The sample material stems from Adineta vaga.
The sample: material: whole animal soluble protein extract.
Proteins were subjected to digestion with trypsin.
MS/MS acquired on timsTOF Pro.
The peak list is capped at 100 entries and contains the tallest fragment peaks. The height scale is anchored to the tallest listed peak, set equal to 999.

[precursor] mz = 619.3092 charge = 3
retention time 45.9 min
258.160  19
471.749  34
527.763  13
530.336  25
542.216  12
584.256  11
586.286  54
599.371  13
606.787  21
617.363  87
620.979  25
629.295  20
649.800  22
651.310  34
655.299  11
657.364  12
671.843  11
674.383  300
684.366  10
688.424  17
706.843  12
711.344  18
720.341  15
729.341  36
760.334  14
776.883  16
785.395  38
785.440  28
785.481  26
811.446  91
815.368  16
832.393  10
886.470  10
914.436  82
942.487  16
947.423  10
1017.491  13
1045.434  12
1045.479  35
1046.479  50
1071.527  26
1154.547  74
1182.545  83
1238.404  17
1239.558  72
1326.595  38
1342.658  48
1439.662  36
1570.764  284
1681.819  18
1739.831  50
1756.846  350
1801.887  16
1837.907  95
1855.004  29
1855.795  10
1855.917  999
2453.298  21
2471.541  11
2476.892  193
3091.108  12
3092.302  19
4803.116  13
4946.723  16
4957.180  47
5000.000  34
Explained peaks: 530.34: y4 | 617.36: y5 +S | 674.38: y6 +G | 811.45: y7 +H | 942.49: y8 +M | 471.75: y8^2 | 1071.53: y9 +E | 1342.66: y11 +RD | 729.34: y12^2 +D | 1570.76: y13 +L | 1756.85: y14 +W | 586.29: y14^3 | 785.40: b6 | 914.44: b7 +E | 1045.48: b8 +M | 1182.55: b9 +H | 1239.56: b10 +G | 1326.60: b11 +S | 1439.66: b12 +I | 720.34: b12^2 | 776.88: b13^2 +I | 1681.82: b14 +E | 657.36: y6-17 | 1739.83: y14-17 | 711.34: b12-18^2 | 832.39: b14-18^2 | 258.16: a2 | 1154.55: a9 | 1855.92: p
Sequence: VWLDRDEMHGSIIER (99%)
PTMs: none | Precursor mass error: +0.6 ppm | Bond coverage: 13 of 14 | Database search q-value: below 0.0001 | Precursor neutral mass: 1854.906 Da